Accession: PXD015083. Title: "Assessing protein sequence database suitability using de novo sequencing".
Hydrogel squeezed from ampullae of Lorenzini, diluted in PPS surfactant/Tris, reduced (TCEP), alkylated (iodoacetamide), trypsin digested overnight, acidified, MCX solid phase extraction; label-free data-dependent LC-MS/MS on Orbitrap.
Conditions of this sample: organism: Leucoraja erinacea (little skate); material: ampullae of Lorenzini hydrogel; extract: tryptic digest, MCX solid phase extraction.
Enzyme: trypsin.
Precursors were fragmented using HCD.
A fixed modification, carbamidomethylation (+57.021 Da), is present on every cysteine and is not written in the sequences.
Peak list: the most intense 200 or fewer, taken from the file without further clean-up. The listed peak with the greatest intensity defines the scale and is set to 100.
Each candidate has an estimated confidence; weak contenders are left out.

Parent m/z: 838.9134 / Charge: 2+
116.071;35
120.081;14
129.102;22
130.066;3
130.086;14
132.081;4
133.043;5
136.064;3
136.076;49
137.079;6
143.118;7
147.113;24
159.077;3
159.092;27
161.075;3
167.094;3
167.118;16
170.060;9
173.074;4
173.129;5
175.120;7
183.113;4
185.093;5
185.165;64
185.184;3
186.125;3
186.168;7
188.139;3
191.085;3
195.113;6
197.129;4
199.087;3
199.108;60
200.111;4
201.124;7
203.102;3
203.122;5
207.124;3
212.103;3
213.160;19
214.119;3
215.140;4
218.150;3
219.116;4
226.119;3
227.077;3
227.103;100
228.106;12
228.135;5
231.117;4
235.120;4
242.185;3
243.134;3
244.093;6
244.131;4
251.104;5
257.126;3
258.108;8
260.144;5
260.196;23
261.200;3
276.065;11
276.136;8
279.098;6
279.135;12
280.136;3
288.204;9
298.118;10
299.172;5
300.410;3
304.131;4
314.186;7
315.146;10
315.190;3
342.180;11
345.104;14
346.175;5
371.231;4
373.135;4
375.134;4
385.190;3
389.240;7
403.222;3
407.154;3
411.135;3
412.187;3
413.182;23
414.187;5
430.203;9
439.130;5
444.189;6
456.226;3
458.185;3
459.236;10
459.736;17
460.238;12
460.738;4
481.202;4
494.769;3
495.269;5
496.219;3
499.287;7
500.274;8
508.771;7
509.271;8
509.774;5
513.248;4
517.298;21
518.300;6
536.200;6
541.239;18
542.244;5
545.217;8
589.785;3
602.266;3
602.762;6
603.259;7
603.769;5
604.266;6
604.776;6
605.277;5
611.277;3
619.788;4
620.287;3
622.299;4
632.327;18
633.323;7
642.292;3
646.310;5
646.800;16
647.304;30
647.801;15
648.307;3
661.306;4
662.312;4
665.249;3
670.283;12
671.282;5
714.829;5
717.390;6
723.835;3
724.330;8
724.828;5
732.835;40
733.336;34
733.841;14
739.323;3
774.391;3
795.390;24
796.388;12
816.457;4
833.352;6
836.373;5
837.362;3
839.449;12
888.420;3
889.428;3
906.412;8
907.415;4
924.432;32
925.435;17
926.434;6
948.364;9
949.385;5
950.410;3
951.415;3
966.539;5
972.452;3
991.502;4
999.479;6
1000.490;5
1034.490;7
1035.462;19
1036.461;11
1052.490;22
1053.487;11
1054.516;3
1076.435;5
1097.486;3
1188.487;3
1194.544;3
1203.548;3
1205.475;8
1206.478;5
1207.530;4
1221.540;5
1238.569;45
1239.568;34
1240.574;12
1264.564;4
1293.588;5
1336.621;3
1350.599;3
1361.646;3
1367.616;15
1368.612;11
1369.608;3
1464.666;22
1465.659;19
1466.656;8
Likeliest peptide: no peptide assigned